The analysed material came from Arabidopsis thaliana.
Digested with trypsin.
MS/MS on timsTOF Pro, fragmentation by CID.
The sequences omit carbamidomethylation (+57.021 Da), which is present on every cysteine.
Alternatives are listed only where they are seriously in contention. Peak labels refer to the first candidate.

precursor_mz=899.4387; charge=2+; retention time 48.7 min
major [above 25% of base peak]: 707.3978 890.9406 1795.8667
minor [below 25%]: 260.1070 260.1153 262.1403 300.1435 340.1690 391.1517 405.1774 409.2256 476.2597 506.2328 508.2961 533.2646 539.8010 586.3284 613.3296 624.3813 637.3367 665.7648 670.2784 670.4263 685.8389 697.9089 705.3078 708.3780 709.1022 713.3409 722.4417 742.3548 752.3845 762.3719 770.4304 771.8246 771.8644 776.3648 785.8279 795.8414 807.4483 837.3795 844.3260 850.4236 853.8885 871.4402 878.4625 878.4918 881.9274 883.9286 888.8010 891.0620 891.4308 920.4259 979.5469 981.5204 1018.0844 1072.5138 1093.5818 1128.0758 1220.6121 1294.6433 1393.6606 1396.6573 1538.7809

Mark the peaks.
ion	m/z
parent-NH3 2+	890.9406
y6	708.3780
y10	1093.5818
y7	807.4483
y14	1538.7809
y9	979.5469
b3	391.1517
y12	1294.6433
y4	508.2961
b2	260.1070
b10-H2O	1072.5138
y3	409.2256
b6	705.3078
b8	920.4259
y5	637.3367
y8	878.4625

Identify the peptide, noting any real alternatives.
VCMISNNTAVAEVFSR
How sure: near certain
Other candidates: none in contention